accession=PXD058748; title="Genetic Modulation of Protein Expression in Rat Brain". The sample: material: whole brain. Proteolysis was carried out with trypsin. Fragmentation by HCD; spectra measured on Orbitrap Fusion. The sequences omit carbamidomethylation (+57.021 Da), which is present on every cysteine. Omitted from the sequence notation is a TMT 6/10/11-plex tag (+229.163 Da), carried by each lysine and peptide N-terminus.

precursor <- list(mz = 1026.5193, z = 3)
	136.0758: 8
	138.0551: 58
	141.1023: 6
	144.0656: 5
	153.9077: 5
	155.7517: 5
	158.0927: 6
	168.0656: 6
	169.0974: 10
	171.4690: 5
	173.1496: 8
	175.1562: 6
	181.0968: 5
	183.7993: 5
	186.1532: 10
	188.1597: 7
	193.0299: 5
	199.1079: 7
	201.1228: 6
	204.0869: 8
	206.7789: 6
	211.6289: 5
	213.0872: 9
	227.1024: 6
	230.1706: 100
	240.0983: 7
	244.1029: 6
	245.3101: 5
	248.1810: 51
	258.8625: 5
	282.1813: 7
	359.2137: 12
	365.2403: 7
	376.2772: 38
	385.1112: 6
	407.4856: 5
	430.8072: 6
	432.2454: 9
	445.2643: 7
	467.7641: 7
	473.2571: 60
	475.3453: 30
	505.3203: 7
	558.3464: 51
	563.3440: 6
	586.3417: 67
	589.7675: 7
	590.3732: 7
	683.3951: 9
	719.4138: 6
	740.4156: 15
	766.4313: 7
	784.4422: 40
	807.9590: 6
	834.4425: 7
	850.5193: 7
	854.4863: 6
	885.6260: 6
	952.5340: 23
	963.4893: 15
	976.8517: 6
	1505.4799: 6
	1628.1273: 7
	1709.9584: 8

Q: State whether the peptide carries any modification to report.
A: No modification to report.

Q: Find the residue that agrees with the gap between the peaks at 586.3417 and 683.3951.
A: The residue mass of proline (P) is 97.0528, which matches the gap of 97.0534.

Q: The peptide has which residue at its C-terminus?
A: Residue: lysine (K).

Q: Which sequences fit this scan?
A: {"ENIPTPALESTESSNTTIEDEDVK": "99%"}

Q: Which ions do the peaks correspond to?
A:
376.2772  y1
475.3453  y2
590.3732  y3
719.4138  y4
834.4425  y5
963.4893  y6
359.2137  b1
473.2571  b2
586.3417  b3
683.3951  b4
784.4422  b5
952.5340  b7
766.4313  b5-18
445.2643  a2
558.3464  a3
141.1023  internal PA-28
169.0974  internal PA
181.0968  internal PT-18
199.1079  internal PT
282.1813  internal PAL
230.1706  tag ion

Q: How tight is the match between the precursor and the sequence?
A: Calc. m/z 1026.5187, error +0.6 ppm.

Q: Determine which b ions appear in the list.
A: b1, b2, b3, b4, b5 and b7.

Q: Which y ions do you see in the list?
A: y1, y2, y3, y4, y5 and y6.

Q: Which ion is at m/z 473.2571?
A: Ion b2 is the peak at m/z 473.2571: the first 2 residues (EN), charge 1+.